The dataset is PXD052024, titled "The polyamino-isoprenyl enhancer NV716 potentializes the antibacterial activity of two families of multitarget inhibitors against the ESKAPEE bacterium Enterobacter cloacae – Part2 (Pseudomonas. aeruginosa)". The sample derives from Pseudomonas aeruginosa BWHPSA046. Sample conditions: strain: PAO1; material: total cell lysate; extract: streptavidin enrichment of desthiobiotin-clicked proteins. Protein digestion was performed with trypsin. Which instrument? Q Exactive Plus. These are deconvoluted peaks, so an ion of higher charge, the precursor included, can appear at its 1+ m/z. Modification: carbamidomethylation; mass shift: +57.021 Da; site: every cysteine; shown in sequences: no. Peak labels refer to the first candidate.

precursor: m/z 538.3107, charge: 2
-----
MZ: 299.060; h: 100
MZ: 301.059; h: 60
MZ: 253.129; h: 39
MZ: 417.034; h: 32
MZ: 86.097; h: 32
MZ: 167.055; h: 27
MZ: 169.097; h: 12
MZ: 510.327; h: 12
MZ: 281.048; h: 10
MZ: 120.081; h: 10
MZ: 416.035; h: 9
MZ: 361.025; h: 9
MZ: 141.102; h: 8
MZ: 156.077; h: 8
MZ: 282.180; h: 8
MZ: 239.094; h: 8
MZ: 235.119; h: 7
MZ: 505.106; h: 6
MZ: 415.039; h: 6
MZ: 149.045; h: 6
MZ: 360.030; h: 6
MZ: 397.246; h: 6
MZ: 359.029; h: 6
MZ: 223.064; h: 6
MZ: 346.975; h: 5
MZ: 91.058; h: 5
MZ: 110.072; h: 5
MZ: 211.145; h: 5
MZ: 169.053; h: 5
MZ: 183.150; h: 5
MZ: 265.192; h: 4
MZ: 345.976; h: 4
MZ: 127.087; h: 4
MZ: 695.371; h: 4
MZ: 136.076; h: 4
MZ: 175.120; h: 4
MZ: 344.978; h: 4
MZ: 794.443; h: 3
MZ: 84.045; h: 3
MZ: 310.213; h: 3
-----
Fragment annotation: 156.077 y1 | 253.129 y2 | 695.371 y6 | 794.443 y7 | 169.097 b2 | 282.180 b3 | 235.119 y2-H2O | 141.102 a2 | 310.213 PLV internal | 397.246 PLVS internal | 84.045 imm E-H2O | 86.097 imm L/I | 110.072 imm H
First choice: APLVSEIIPH (very strong)
PTMs: none; Molecular formula: C50H82N12O14; Monoisotopic mass: 1074.6073 Da; Precursor mass error: -0.5 ppm; Share of listed intensity explained: 28%; Bonds covered: 5 of 9; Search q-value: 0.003; Specificity: one end was not made by the enzyme; Stretches of unproven order: A1-P2, S5-I8